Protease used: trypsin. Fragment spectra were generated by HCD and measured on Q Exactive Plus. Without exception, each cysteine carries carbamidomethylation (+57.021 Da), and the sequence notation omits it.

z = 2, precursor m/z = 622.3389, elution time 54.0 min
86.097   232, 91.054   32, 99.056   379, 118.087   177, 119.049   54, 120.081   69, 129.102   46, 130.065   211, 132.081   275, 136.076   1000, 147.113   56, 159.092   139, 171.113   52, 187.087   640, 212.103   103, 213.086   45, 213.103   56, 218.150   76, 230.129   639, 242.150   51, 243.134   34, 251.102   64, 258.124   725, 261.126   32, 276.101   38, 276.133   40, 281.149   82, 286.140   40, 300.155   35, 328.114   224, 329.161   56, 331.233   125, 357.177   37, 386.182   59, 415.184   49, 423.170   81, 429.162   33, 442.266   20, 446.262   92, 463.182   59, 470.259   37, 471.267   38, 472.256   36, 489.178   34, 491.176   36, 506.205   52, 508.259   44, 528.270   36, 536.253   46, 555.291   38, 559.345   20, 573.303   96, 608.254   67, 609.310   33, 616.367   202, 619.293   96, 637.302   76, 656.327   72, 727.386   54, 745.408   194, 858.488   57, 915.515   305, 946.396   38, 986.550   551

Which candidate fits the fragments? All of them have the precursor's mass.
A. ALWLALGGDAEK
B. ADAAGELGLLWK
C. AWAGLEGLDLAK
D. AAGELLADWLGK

Option: C; peptide: AWAGLEGLDLAK. b and y ions matched: 1 for A, 3 for B, 13 for C and 2 for D.

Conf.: 0.99
Fragment matches: 258.12 is b2; 230.13 is a2; 986.55 is y10; 915.52 is y9; 86.10 is L/I immonium; 616.37 is y6; 745.41 is y7; 159.09 is W immonium; 331.23 is y3; 446.26 is y4; 218.15 is y2; 386.18 is b4; 858.49 is y8; 147.11 is y1; 329.16 is b3; 171.11 is internal-GL; 242.15 is internal-AGL; 415.18 is internal-EGLD; 129.10 is y1-H2O; 286.14 is internal-GLD; 357.18 is internal-GLEG; 300.16 is internal-GLE; 243.13 is internal-LE; 559.35 is y5